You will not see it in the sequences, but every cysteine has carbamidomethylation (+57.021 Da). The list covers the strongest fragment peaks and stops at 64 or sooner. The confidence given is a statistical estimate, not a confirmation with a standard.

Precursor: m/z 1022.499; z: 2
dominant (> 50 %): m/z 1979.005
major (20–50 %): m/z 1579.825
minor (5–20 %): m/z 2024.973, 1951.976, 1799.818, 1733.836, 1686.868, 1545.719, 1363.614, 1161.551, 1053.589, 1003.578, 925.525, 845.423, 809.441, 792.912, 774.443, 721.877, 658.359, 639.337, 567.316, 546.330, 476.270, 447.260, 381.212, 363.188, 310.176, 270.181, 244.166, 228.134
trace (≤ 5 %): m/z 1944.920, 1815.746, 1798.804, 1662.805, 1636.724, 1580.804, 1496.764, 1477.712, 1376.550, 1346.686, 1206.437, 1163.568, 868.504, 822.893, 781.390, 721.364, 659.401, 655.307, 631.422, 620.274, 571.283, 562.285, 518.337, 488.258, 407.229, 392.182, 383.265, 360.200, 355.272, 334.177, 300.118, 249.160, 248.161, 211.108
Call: not identified

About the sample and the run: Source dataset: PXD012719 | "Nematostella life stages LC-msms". The biological material was derived from Nematostella vectensis. Protease used: trypsin. Instrument: Q Exactive. Peaks come from MaxQuant's processed lists, in which most multiply charged fragments are given as 1+.